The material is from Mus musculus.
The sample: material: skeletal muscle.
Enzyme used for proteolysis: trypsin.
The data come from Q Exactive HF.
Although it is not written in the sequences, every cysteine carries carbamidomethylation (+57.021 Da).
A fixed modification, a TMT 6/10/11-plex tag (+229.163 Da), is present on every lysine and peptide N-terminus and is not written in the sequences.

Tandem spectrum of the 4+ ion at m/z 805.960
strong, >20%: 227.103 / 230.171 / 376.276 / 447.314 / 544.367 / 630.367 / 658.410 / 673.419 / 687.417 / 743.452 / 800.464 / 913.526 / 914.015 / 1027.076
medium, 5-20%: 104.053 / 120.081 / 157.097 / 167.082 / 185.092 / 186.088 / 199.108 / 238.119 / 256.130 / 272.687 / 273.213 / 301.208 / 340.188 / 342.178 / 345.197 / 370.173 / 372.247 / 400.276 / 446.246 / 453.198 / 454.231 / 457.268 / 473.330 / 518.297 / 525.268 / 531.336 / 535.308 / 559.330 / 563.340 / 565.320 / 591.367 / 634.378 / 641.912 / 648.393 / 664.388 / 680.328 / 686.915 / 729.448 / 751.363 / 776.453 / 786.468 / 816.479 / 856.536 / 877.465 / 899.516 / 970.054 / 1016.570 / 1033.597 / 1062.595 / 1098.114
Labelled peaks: 376.276 is y1 +K, 447.314 is y2 +A, 544.367 is y3 +P, 272.687 is y3 2+, 658.410 is y4 +N, 729.448 is y5 +A, 816.479 is y6 +S, 913.526 is y7 +P, 457.268 is y7 2+, 345.197 is b1 +D, 446.246 is b2 +T, 559.330 is b3 +I, 630.367 is b4 +A, 743.452 is b5 +L, 856.536 is b6 +L, 1016.570 is b7 +C, 687.417 is b8 2+ +K, 800.464 is b10 2+ +PE, 970.054 is b13 2+ +PEL, 1027.076 is b14 2+ +N, 1062.595 is b15 2+ +A, 1098.114 is b16 2+ +A, 531.336 is a3, 157.097 is int PS-CO, 167.082 is int PS-H2O, 185.092 is int PS, 186.088 is int NA, 199.108 is int PE-CO, 227.103 is int PE, 238.119 is int PSA-H2O, 256.130 is int PSA, 340.188 is int PEL, 370.173 is int PSAN, 453.198 is int PEPE, 454.231 is int PELN, 518.297 is int CK, 525.268 is int PELNA, 680.328 is int PEPELN, 230.171 is cleaved tag
Top hit: DTIALLCKPEPELNAAIPSANPAK
Confidence in the match: 90%
Calculated monoisotopic mass: 3219.8146 Da | Explained intensity: 79% | Stretches of unproven order: P9-E10, P11-L13